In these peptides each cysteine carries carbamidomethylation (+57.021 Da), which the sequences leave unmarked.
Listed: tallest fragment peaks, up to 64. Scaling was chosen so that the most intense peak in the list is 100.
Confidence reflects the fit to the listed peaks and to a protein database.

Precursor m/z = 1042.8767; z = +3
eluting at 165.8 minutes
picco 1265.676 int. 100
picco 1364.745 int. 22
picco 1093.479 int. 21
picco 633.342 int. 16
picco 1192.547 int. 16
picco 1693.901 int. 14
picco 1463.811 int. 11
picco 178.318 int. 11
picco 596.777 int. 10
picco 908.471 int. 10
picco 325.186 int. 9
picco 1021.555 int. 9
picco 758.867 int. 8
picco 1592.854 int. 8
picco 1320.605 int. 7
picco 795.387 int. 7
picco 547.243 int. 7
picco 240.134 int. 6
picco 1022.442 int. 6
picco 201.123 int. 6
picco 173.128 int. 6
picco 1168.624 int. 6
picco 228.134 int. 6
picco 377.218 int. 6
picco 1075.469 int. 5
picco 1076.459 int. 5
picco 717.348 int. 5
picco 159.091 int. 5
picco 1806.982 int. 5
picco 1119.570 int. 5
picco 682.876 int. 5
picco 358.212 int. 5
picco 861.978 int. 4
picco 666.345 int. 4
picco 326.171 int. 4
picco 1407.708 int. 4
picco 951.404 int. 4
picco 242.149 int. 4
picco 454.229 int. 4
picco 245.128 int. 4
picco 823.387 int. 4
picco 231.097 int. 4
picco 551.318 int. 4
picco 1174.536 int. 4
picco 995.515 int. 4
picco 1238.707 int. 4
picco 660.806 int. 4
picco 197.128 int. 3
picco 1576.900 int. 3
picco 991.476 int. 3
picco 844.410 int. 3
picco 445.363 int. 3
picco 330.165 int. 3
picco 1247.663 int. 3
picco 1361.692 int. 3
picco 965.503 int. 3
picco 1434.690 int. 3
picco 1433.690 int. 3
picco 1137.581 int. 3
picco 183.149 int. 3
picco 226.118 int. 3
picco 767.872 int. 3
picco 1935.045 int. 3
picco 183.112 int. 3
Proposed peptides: {"VTGFSNSEEAAVQLTEVVPFLIEDEFKK": 0.90}
Chemical formula: C142H220N32O47 | Theoretical neutral mass: 3125.5809 Da | Mass error: +8.8 ppm | Matched intensity: 74% | Bond coverage: 18 of 27 | Observed mass: 3125.608 Da
Explained peaks:
* 173.128 = a2
* 183.112 = b2-H2O
* 197.128 = int. VP
* 201.123 = b2
* 228.134 = int. VQ
* 231.097 = int. TE
* 240.134 = b3-H2O
* 242.149 = int. QL
* 245.128 = int. PF
* 330.165 = int. TEV
* 358.212 = int. PFL
* 551.318 = y4
* 633.342 = y10^2+
* 666.345 = y5
* 682.876 = y11^2+
* 795.387 = y6
* 908.471 = y7
* 951.404 = b9
* 1021.555 = y8
* 1022.442 = b10
* 1075.469 = b11-H2O
* 1076.459 = b11-NH3
* 1093.479 = b11
* 1168.624 = y9
* 1174.536 = b12-H2O
* 1192.547 = b12
* 1247.663 = y10-H2O
* 1265.676 = y10
* 1320.605 = b13
* 1361.692 = y24^2+
* 1364.745 = y11
* 1433.690 = b14
* 1434.690 = b14 iso1
* 1463.811 = y12
* 1592.854 = y13
* 1693.901 = y14
* 1806.982 = y15
* 1935.045 = y16

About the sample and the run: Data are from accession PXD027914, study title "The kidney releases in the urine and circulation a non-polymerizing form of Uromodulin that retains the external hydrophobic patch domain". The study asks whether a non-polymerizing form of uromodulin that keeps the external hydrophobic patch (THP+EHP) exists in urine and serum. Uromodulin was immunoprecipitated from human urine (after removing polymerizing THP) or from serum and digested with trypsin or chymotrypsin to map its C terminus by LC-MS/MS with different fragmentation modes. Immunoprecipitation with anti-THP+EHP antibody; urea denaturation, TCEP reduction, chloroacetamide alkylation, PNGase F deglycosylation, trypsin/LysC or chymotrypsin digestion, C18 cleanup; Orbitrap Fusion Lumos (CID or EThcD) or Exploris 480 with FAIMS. The sample: organism: Homo sapiens; method: Orbitrap Fusion Lumos, trypsin digest, EThcD. Proteolysis: trypsin. How were the ions fragmented? By HCD.